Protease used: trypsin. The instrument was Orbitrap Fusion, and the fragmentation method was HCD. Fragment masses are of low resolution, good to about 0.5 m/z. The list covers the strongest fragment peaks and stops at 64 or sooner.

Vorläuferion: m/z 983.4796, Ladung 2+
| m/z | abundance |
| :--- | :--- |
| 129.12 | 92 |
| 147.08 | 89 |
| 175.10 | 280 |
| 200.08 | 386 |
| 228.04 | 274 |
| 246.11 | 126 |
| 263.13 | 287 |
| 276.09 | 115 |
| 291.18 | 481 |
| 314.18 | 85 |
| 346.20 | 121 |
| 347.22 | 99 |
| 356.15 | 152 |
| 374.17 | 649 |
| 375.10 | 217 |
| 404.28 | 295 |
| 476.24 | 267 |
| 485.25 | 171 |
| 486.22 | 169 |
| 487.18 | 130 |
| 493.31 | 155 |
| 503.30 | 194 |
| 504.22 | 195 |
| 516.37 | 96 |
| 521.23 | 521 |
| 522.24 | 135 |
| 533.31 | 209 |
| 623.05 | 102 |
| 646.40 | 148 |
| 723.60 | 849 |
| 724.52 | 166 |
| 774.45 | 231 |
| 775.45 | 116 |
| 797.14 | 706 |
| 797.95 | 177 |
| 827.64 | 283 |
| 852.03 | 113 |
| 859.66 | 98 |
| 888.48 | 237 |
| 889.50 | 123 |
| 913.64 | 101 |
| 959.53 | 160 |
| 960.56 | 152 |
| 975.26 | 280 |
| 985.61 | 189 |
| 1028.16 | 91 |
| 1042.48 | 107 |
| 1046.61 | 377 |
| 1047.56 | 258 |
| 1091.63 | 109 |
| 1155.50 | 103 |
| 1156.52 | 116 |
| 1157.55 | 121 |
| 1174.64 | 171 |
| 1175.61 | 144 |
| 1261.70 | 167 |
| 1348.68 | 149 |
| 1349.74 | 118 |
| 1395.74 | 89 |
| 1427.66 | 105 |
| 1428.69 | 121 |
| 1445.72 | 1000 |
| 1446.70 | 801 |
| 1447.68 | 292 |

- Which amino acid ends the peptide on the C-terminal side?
  Lysine, K.

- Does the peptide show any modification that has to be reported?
  Modifications to report: none.

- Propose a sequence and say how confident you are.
  SSAQFPSSQSANGALEIGSK
Reliability: firm

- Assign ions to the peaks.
  129.12 (y1-H2O); 147.08 (y1 or a2); 175.10 (b2); 228.04 (b3-H2O); 246.11 (b3); 291.18 (y3); 346.20 (a4); 356.15 (b4-H2O); 374.17 (b4); 375.10 (b4 13C); 404.28 (y4); 493.31 (a5); 503.30 (b5-H2O); 504.22 (b5-NH3); 516.37 (y5-NH3); 521.23 (b5); 522.24 (b5 13C); 533.31 (y5); 646.40 (y6); 723.60 (y15++); 774.45 (y8); 775.45 (y8 13C); 797.14 (y16++); 888.48 (y9); 889.50 (y9 13C); 959.53 (y10); 1046.61 (y11); 1047.56 (y11 13C); 1157.55 (y12-NH3); 1174.64 (y12); 1175.61 (y12 13C); 1261.70 (y13); 1348.68 (y14); 1349.74 (y14 13C); 1428.69 (y15-NH3); 1445.72 (y15); 1446.70 (y15 13C)

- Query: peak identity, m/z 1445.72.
  You are looking at y15 at m/z 1445.72, which corresponds to the last 15 residues (PSSQSANGALEIGSK), charge 1+.

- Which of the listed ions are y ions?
  y3, y4, y5, y6, y8, y9, y10, y11, y12, y13, y14, y15 and y16.